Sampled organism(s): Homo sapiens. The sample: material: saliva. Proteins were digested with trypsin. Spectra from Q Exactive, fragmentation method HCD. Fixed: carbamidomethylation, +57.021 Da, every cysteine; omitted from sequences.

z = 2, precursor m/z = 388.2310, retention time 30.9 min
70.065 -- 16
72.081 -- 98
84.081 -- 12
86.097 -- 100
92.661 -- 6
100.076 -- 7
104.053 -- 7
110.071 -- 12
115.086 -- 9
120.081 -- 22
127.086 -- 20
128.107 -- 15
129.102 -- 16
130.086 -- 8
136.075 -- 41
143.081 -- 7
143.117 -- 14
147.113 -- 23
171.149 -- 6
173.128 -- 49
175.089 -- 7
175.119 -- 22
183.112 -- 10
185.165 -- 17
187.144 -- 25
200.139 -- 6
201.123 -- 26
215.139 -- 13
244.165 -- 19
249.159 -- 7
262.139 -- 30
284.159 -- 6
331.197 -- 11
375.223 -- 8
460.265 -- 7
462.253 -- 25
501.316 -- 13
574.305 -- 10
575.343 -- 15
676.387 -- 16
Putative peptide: VTLTVDK (90%)
PTMs: none; Molecular formula: C34H62N8O12; Intensity explained: 60%; Precursor neutral mass: 774.447 Da; Order taken from the database: T4-V5
Peak annotations: 147.11 [y1] | 262.14 [y2] | 462.25 [y4] | 575.34 [y5] | 676.39 [y6] | 201.12 [b2] | 129.10 [y1-18] | 130.09 [y1-17] | 183.11 [b2-18] | 173.13 [a2] | 187.14 [int(TL-28)] | 215.14 [int(TL)] | 72.08 [imm. V] | 84.08 [imm. K-17] | 86.10 [imm. L/I]